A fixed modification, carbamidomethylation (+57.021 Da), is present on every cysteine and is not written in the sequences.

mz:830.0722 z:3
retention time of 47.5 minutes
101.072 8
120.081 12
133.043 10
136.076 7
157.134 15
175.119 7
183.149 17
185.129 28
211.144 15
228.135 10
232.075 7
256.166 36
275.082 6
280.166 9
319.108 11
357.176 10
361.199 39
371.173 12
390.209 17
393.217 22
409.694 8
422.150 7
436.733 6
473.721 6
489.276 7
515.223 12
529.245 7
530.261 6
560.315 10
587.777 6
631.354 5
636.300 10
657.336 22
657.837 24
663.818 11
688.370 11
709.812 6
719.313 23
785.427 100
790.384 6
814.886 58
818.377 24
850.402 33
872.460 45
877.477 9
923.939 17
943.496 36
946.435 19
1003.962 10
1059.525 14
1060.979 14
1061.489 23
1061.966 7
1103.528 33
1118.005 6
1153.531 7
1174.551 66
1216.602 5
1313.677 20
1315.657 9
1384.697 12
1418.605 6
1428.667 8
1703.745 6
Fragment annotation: 175.119 = y1 +R; 390.209 = y4 +GAS; 489.276 = y5 +V; 560.315 = y6 +A; 631.354 = y7 +A; 688.370 = y8 +G; 785.427 = y9 +P; 393.217 = y9 2+; 872.460 = y10 +S; 436.733 = y10 2+; 943.496 = y11 +A; 1103.528 = y12 +C; 1216.602 = y13 +L; 1313.677 = y14 +P; 657.336 = y14 2+; 515.223 = b5; 719.313 = b7 +GF; 818.377 = b8 +V; 409.694 = b8 2+; 946.435 = b9 +Q; 473.721 = b9 2+; 1059.525 = b10 +L; 530.261 = b10 2+; 1174.551 = b11 +D; 587.777 = b11 2+; 636.300 = b12 2+ +P; 1384.697 = b13 +L; 790.384 = a8; 183.149 = int(PL-CO); 211.144 = int(PL); 228.135 = int(VQ); 232.075 = int(CA); 319.108 = int(CAS); 357.176 = int(QLD); 371.173 = int(PLC); 529.245 = int(PLCAS); 101.072 = imm Q; 120.081 = imm F; 133.043 = imm C(cam); 657.837 = y14 2+ iso1
Plausible peptides: {"RDGADGFVQLDPLCASPGAAVGASR as its M+1 isotope": "highly likely"}
Modified residues: only the fixed ones
Formula: C104H167N33O36S
Matched intensity: 65%
Bonds covered: 17 of 24
Protein: ATPase family gene 2 protein homolog B (AFG2B, Q9BVQ7)
Taxon: Homo sapiens
Precursor neutral mass: 2487.195 Da (M+1 peak)
Order not shown by the fragments: R1-D5, G6-F7, G22-S24

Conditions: The sample originates from Homo sapiens. Sample conditions: strain: HEK293T; medium: DMEM with 10% fetal calf serum and 2 mM glutamine; method: Q Exactive, HCD, label-free. The protease used was trypsin. The technique used to fragment the peptides was HCD.